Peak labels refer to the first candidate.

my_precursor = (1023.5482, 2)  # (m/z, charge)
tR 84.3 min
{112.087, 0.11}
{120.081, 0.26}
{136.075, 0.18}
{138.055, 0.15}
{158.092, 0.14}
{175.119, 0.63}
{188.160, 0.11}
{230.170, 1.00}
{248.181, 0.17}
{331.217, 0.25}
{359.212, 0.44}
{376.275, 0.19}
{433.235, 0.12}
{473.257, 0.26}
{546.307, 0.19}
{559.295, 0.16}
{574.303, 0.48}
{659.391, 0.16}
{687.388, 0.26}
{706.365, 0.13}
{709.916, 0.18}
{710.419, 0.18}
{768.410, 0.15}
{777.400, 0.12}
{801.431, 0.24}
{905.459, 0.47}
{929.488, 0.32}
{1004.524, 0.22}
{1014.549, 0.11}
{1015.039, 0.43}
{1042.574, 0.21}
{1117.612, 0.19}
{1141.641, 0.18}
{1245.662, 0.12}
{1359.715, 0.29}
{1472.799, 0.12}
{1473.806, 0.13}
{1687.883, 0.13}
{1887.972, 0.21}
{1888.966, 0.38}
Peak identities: 112.09 (immonium R-NH3) | 120.08 (immonium F) | 158.09 (y1-NH3) | 175.12 (y1) | 230.17 (intact tag) | 331.22 (a1) | 359.21 (b1) | 473.26 (b2) | 546.31 (a3) | 559.30 (y6) | 574.30 (b3) | 659.39 (a4) | 687.39 (b4) | 706.37 (y7) | 777.40 (y8) | 801.43 (b5) | 905.46 (y10) | 929.49 (b6) | 1004.52 (y11) | 1014.55 (precursor-H2O²⁺) | 1015.04 (precursor-NH3²⁺) | 1042.57 (b7) | 1117.61 (y12) | 1141.64 (b8) | 1245.66 (y13) | 1359.72 (y14) | 1472.80 (y15) | 1473.81 (y15+i) | 1687.88 (y17)
Peptide candidates: {"[TMT6plex]-ENTINQLVGAAFGAAGQR": "50%", "[TMT6plex]-ENTLNQLVGAAFGAAGQR": "50%"}
Mass alone cannot separate the I and L versions.
Precursor neutral mass: 2045.082 Da

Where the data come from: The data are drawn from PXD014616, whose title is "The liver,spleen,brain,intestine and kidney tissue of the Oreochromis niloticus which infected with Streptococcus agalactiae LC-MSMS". Taxonomy: Oreochromis niloticus niloticus. Recorded for this sample: fraction: 10. Digestion protease: trypsin. Acquired on Q Exactive with HCD.